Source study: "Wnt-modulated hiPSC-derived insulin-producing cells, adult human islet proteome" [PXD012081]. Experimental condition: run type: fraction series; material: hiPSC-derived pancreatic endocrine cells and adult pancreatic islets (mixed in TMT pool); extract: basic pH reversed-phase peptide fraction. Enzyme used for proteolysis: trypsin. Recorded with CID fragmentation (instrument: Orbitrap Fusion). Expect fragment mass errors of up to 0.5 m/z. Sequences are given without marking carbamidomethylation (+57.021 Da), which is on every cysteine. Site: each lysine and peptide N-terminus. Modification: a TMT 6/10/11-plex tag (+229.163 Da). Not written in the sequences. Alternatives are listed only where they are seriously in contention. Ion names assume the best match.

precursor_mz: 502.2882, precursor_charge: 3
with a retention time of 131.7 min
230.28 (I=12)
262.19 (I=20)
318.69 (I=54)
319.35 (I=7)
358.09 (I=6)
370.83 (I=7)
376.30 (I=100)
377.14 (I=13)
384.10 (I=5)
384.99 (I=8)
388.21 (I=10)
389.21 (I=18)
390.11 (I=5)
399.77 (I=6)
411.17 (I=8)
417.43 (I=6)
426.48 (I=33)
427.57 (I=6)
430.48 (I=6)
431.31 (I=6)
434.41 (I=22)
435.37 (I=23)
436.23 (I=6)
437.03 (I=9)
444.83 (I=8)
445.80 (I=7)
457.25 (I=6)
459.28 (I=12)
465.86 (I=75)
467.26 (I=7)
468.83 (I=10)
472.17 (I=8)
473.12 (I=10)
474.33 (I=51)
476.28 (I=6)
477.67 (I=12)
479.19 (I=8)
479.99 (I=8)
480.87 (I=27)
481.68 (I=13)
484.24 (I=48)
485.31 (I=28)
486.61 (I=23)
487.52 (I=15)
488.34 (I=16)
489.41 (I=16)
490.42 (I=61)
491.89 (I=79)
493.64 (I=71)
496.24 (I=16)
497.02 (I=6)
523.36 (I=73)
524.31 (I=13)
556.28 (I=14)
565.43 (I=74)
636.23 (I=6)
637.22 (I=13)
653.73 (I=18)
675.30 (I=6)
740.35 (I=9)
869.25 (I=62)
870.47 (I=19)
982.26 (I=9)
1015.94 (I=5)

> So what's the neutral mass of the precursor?
Subtract 1.00728 from the m/z and multiply the result by 3: 1503.843 Da.

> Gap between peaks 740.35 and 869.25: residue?
A residue mass of 129.04, that of glutamate (E), matches the observed gap of 128.90.

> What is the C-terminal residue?
K (lysine).

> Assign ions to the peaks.
376.30 y1 +K, 523.36 y2 +M[Oxidation], 262.19 y2(2+), 318.69 y3(2+) +L, 490.42 b2 +FL, 740.35 b4 +YS, 370.83 b4(2+), 869.25 b5 +E, 435.37 b5(2+), 491.89 b6(2+) +L, 426.48 b5-H2O(2+) or y5(2+), 524.31 y2+i

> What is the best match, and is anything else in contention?
FLYSELM[Oxidation]K
Estimated probability: 99%